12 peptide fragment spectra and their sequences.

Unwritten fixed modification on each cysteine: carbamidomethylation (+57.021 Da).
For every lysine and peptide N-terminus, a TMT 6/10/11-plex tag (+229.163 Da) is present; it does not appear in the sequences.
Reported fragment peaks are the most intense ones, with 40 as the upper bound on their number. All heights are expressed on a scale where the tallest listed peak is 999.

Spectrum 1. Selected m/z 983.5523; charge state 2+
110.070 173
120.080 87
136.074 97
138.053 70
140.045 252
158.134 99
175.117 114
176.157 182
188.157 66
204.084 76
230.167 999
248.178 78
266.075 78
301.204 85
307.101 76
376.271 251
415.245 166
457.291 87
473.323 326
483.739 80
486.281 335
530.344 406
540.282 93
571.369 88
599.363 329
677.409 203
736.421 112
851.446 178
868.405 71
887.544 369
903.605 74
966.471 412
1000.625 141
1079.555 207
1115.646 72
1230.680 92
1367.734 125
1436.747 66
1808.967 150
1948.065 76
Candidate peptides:
- ANALHDDLPLFGPK (high, 99%)
Error: -9.6 ppm
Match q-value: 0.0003
Protein's organism: Nematostella vectensis
Precursor neutral mass: 1965.090 Da
Fragment matches: 110.070 (imm(H)), 120.080 (imm(F)), 230.167 (cleaved tag), 301.204 (b(1)), 376.271 (y(1)), 415.245 (b(2)), 473.323 (y(2)), 483.739 (b(7)²⁺), 486.281 (b(3)), 530.344 (y(3)), 540.282 (b(8)²⁺), 571.369 (a(4)), 599.363 (b(4)), 677.409 (y(4)), 736.421 (b(5)), 851.446 (b(6)), 887.544 (y(6)), 966.471 (b(7)), 1000.625 (y(7)), 1079.555 (b(8)), 1115.646 (y(8)), 1230.680 (y(9)), 1367.734 (y(10)), 1436.747 (b(11))

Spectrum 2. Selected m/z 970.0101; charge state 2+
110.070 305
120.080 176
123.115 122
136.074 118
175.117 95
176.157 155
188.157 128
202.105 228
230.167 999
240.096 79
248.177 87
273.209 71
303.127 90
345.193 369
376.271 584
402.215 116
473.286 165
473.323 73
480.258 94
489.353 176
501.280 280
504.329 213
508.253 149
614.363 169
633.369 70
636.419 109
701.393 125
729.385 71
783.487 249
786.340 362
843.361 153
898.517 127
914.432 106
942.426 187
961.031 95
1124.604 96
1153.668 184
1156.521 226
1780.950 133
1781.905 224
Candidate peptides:
- DYYDGVVDFFLK (high, 99%)
Error: -6.4 ppm
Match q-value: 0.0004
Protein's organism: Nematostella vectensis
Precursor neutral mass: 1938.006 Da
Fragment matches: 120.080 (imm(F)), 136.074 (imm(Y)), 230.167 (cleaved tag), 345.193 (b(1)), 376.271 (y(1)), 480.258 (a(2)), 489.353 (y(2)), 508.253 (b(2)), 636.419 (y(3)), 783.487 (y(4)), 786.340 (b(4)), 843.361 (b(5)), 898.517 (y(5)), 914.432 (a(6)), 942.426 (b(6)), 1153.668 (y(8)), 1156.521 (b(8))

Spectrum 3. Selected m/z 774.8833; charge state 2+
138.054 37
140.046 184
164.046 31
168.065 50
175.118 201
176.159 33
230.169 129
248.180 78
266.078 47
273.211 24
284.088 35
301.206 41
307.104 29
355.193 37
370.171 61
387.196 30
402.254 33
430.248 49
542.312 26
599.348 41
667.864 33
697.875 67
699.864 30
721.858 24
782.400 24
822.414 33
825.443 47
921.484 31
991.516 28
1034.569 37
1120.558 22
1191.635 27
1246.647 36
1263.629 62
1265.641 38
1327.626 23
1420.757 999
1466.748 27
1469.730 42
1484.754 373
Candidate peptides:
- AEM[Oxidation]M[Oxidation]PEVLPDR (high, 99%)
Error: -0.4 ppm
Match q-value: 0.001
Protein's organism: Nematostella vectensis
Precursor neutral mass: 1547.752 Da
Fragment matches: 175.118 (y(1)), 230.169 (cleaved tag), 273.211 (a(1)), 301.206 (b(1)), 370.171 (y(3)-NH3), 387.196 (y(3)), 402.254 (a(2)), 430.248 (b(2)), 599.348 (y(5)), 825.443 (y(7))

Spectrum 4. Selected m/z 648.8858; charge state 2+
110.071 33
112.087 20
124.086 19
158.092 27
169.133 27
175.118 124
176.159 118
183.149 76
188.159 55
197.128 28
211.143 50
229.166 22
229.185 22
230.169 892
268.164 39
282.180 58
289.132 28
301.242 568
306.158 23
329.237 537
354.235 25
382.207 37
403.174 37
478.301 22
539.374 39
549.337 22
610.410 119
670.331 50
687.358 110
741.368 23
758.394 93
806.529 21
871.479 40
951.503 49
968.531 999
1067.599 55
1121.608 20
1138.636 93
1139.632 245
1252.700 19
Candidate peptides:
- VPIAPVANMR (high, 99%)
Error: -1.2 ppm
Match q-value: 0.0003
Protein's organism: Nematostella vectensis
Precursor neutral mass: 1295.757 Da
Fragment matches: 112.087 (imm(R-NH3)), 158.092 (y(1)-NH3), 169.133 (internal PV-CO), 175.118 (y(1)), 183.149 (internal PI-CO), 197.128 (internal PV), 211.143 (internal PI), 230.169 (cleaved tag), 268.164 (internal APV), 282.180 (internal PIA), 289.132 (y(2)-NH3), 301.242 (a(1)), 306.158 (y(2)), 329.237 (b(1)), 382.207 (internal PVAN), 403.174 (y(3)-NH3), 478.301 (internal PIAPV), 539.374 (b(3)), 549.337 (internal PIAPVA), 610.410 (b(4)), 670.331 (y(6)-NH3), 687.358 (y(6)), 741.368 (y(7)-NH3), 758.394 (y(7)), 806.529 (b(6)), 871.479 (y(8)), 951.503 (y(9)-NH3), 968.531 (y(9))

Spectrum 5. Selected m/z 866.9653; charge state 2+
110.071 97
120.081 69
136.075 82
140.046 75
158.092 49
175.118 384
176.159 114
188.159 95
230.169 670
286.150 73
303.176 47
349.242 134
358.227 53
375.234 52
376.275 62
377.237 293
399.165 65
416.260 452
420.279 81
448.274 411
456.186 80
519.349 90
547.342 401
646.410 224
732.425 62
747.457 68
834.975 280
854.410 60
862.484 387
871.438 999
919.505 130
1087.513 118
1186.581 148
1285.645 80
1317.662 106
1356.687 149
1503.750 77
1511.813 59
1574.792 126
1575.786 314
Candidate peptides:
- FAVVTDGPWDIQR (high, 99%)
Error: +0.8 ppm
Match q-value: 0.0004
Protein's organism: Nematostella vectensis
Precursor neutral mass: 1731.916 Da
Fragment matches: 120.081 (imm(F)), 158.092 (y(1)-NH3), 175.118 (y(1)), 230.169 (cleaved tag), 286.150 (y(2)-NH3), 303.176 (y(2)), 349.242 (a(1)), 377.237 (b(1)), 399.165 (internal PWD), 416.260 (y(3)), 420.279 (a(2)), 448.274 (b(2)), 456.186 (internal DGPW), 519.349 (a(3)), 547.342 (b(3)), 646.410 (b(4)), 747.457 (b(5)), 854.410 (y(7)-NH3), 862.484 (b(6)), 871.438 (y(7)), 919.505 (b(7)), 1087.513 (y(9)), 1186.581 (y(10)), 1285.645 (y(11)), 1317.662 (b(10)), 1356.687 (y(12))

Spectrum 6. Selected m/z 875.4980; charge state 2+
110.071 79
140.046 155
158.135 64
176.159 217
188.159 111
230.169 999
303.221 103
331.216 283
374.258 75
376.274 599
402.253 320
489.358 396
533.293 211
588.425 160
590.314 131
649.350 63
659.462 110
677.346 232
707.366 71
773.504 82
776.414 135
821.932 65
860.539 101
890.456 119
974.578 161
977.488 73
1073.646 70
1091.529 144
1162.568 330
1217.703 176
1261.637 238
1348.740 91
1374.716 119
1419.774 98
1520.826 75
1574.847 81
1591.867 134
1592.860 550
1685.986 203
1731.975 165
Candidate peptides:
- TAMGSVNSNAVLK (high, 99%)
Error: -2.6 ppm
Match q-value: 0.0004
Protein's organism: Nematostella vectensis
Precursor neutral mass: 1748.981 Da
Fragment matches: 230.169 (cleaved tag), 303.221 (a(1)), 331.216 (b(1)), 374.258 (a(2)), 376.274 (y(1)), 402.253 (b(2)), 489.358 (y(2)), 533.293 (b(3)), 588.425 (y(3)), 590.314 (b(4)), 649.350 (a(5)), 659.462 (y(4)), 677.346 (b(5)), 773.504 (y(5)), 776.414 (b(6)), 860.539 (y(6)), 890.456 (b(7)), 974.578 (y(7)), 977.488 (b(8)), 1073.646 (y(8)), 1091.529 (b(9)), 1162.568 (b(10)), 1217.703 (y(10)), 1261.637 (b(11)), 1348.740 (y(11)), 1374.716 (b(12)), 1419.774 (y(12))

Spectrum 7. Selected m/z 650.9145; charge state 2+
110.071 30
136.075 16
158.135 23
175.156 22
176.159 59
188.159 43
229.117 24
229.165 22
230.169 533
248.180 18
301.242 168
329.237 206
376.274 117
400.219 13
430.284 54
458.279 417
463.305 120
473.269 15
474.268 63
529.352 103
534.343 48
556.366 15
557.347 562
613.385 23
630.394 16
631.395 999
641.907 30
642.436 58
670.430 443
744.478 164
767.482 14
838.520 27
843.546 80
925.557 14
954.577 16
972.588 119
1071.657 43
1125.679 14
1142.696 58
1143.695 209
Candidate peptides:
- VEVIPASK (high, 99%)
Error: -1.8 ppm
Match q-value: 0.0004
Protein's organism: Nematostella vectensis
Precursor neutral mass: 1299.814 Da
Fragment matches: 229.117 (internal EV), 230.169 (cleaved tag), 301.242 (a(1)), 329.237 (b(1)), 376.274 (y(1)), 430.284 (a(2)), 458.279 (b(2)), 463.305 (y(2)), 529.352 (a(3)), 534.343 (y(3)), 557.347 (b(3)), 613.385 (y(4)-H2O), 631.395 (y(4)), 641.907 (parent-H2O²⁺), 642.436 (a(4)), 670.430 (b(4)), 744.478 (y(5)), 767.482 (b(5)), 838.520 (b(6)), 843.546 (y(6)), 925.557 (b(7)), 954.577 (y(7)-H2O), 972.588 (y(7))

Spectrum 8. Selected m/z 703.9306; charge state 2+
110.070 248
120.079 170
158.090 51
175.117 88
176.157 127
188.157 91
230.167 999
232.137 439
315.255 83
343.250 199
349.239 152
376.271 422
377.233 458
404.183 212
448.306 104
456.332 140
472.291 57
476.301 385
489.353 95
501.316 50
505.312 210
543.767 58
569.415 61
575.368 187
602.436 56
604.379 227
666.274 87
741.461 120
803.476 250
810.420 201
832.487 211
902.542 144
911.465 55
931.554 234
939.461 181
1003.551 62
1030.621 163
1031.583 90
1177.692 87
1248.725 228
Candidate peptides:
- FVVEVVEK (high, 99%)
Error: -8.5 ppm
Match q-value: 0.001
Precursor neutral mass: 1405.847 Da
Fragment matches: 120.079 (imm(F)), 230.167 (cleaved tag), 349.239 (a(1)), 376.271 (y(1)), 377.233 (b(1)), 448.306 (a(2)), 476.301 (b(2)), 505.312 (y(2)), 575.368 (b(3)), 604.379 (y(3)), 803.476 (b(5)), 832.487 (y(5)), 902.542 (b(6)), 931.554 (y(6)), 1030.621 (y(7)), 1031.583 (b(7))

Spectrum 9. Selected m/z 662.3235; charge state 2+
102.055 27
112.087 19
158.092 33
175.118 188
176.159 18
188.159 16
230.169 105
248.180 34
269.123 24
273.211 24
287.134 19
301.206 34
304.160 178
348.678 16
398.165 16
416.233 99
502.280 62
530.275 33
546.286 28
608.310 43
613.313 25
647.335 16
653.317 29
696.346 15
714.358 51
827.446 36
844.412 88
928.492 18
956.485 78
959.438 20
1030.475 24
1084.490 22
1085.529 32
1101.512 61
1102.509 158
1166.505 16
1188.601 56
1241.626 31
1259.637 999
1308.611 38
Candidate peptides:
- ADNM[Oxidation]TLEER (high, 99%)
Error: -1.1 ppm
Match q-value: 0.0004
Precursor neutral mass: 1322.632 Da
Fragment matches: 102.055 (imm(E)), 112.087 (imm(R-NH3)), 158.092 (y(1)-NH3), 175.118 (y(1)), 230.169 (cleaved tag), 273.211 (a(1)), 287.134 (y(2)-NH3), 301.206 (b(1)), 304.160 (y(2)), 416.233 (b(2)), 502.280 (a(3)), 530.275 (b(3)), 546.286 (y(4)), 613.313 (b(4)-CH4SO), 647.335 (y(5)), 653.317 (parent-H2O²⁺), 714.358 (b(5)-CH4SO), 827.446 (b(6)-CH4SO), 844.412 (y(7)-CH4SO), 956.485 (b(7)-CH4SO), 959.438 (y(8)-CH4SO), 1085.529 (b(8)-CH4SO)

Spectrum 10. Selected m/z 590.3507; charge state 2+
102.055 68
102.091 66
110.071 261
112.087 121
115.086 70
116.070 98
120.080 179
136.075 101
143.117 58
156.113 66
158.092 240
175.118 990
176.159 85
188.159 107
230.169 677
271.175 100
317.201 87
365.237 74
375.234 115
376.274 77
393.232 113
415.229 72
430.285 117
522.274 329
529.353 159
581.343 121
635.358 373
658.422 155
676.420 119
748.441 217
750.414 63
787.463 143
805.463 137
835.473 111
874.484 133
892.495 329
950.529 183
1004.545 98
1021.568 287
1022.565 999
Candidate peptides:
- YEIISGLR (high, 99%)
Error: +0.5 ppm
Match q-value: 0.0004
Protein's organism: Nematostella vectensis
Precursor neutral mass: 1178.687 Da
Fragment matches: 102.055 (imm(E)), 112.087 (imm(R-NH3)), 136.075 (imm(Y)), 158.092 (y(1)-NH3), 175.118 (y(1)), 230.169 (cleaved tag), 271.175 (y(2)-NH3), 365.237 (a(1)), 393.232 (b(1)), 415.229 (y(4)-NH3), 522.274 (b(2)), 581.343 (parent-H2O²⁺), 635.358 (b(3)), 658.422 (y(6)), 748.441 (b(4)), 787.463 (y(7)), 835.473 (b(5)), 874.484 (b(6)-H2O), 892.495 (b(6))

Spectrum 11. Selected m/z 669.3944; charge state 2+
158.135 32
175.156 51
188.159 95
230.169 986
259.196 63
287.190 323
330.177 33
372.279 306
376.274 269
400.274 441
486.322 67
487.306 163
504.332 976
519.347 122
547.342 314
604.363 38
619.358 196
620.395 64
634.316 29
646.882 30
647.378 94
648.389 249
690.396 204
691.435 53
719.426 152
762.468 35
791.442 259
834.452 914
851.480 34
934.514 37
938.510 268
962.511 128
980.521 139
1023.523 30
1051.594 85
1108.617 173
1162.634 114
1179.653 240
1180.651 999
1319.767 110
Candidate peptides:
- GLFTADQK (high, 99%)
Error: -1.0 ppm
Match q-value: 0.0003
Precursor neutral mass: 1336.774 Da
Fragment matches: 230.169 (cleaved tag), 259.196 (a(1)), 287.190 (b(1)), 372.279 (a(2)), 376.274 (y(1)), 400.274 (b(2)), 486.322 (y(2)-H2O), 487.306 (y(2)-NH3), 504.332 (y(2)), 519.347 (a(3)), 547.342 (b(3)), 619.358 (y(3)), 620.395 (a(4)), 648.389 (b(4)), 690.396 (y(4)), 691.435 (a(5)), 719.426 (b(5)), 791.442 (y(5)), 834.452 (b(6)), 934.514 (a(7)), 938.510 (y(6)), 962.511 (b(7)), 1051.594 (y(7))

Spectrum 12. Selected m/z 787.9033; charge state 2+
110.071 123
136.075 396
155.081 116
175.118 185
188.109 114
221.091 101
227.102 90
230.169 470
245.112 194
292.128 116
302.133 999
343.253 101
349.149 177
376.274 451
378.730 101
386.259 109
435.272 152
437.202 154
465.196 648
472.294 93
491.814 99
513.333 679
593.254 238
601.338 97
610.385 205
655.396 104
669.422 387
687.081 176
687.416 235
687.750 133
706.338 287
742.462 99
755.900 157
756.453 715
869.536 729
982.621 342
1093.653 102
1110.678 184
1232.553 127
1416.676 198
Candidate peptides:
- LEELYTVYCR (fairly high, 90%)
Error: -5.9 ppm
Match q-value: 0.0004
Protein's organism: Nematostella vectensis
Precursor neutral mass: 1573.792 Da
Fragment matches: 136.075 (imm(Y)), 175.118 (y(1)), 230.169 (cleaved tag), 343.253 (b(1)), 472.294 (b(2)), 601.338 (b(3)), 1232.553 (y(9))

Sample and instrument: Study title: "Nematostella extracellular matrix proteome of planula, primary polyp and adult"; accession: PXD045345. The sample was taken from Nematostella vectensis. Proteins were subjected to digestion with trypsin. Instrument = Q Exactive.